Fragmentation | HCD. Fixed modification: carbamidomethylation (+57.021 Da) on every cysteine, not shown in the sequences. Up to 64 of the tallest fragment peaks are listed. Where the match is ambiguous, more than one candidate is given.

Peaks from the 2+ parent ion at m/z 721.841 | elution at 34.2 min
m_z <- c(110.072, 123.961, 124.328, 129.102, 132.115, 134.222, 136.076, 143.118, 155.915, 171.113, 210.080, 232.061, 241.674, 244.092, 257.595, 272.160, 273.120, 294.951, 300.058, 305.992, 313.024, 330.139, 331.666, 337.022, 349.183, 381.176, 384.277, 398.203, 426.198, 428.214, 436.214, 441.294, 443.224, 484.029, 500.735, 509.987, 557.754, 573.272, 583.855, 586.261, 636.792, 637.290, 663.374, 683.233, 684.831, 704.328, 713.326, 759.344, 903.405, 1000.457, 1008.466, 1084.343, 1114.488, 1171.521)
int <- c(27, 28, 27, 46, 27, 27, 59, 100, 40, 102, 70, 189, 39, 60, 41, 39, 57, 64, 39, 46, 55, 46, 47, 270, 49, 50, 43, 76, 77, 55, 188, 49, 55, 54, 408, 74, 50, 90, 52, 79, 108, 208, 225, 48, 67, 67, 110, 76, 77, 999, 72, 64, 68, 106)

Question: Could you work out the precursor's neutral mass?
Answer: It comes to 1441.667 Da, via (m/z − 1.00728) × 2.

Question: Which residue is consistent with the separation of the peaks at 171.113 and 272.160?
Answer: The two peaks differ by 101.047; this matches threonine (T), residue mass 101.048.

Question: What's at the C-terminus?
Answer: The residue is arginine (R).

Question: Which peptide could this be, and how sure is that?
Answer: GITGNPSGWHSSSR (99%)

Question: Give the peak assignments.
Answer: y9 = 1000.457, y9++ = 500.735, y4 = 436.214, parent-NH3++ = 713.326, y12++ = 636.792, y11 = 1171.521, b2 = 171.113, a2 = 143.118, y5 = 573.272, y11++ = 586.261, b5-NH3 = 426.198, y8 = 903.405, y6 = 759.344, y10 = 1114.488, int TGN = 273.120, b5 = 443.224, y10++ = 557.754, y3 = 349.183, b3 = 272.160, Imm-H = 110.072

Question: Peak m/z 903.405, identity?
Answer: The signal at m/z 903.405 is annotated y8: the last 8 residues (SGWHSSSR), charge 1+.

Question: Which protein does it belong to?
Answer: Vasculin-like protein 1 (GPBP1L1, Q9HC44), residues 88 to 101.

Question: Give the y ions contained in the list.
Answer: y3, y4, y5, y6, y8, y9, y10, y11 and y12.